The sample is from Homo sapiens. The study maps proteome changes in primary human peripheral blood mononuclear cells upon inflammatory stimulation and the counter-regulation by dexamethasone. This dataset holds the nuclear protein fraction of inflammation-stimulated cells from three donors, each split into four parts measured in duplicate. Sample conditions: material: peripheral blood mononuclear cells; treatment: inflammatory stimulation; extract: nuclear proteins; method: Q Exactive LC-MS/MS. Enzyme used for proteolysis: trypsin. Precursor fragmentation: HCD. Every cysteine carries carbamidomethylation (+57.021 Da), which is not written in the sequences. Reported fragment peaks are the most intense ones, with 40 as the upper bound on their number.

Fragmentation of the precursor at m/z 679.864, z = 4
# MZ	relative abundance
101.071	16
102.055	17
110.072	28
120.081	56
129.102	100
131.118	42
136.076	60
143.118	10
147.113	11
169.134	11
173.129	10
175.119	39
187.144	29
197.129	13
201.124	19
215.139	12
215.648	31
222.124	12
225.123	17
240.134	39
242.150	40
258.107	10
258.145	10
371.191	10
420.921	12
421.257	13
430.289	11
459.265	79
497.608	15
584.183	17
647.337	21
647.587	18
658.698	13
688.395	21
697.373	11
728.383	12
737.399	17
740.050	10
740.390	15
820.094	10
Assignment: LQEKEDLQELN[Deamidated]DRLAVYIDRVR
Probability correct: 65%
Runners-up: LQEKEDLQ[Deamidated]ELNDRLAVYIDRVR (20%); LQEKEDLQELNDRLAVYIDRVR isolated at M+1 (5%)
Identified fragments (best match):
| m/z | ion |
|---|---|
| 175.119 | y1 +R |
| 430.289 | y3 +RV |
| 215.648 | y3^2 |
| 420.921 | y10^3 |
| 688.395 | y11^2 +D |
| 459.265 | y11^3 |
| 497.608 | y12^3 +N[Deamidated] |
| 658.698 | y16^3 |
| 740.050 | y18^3 +ED |
| 242.150 | b2 +LQ |
| 371.191 | b3 +E |
| 737.399 | y12-NH3^2 |
| 225.123 | b2-NH3 |
| 240.134 | int. EK-H2O |
| 258.107 | int. QE |
| 258.145 | int. EK |
| 101.071 | Q immonium |
| 102.055 | E immonium |
| 136.076 | Y immonium |
| 421.257 | y10^3 13C |
| 740.390 | y18^3 13C |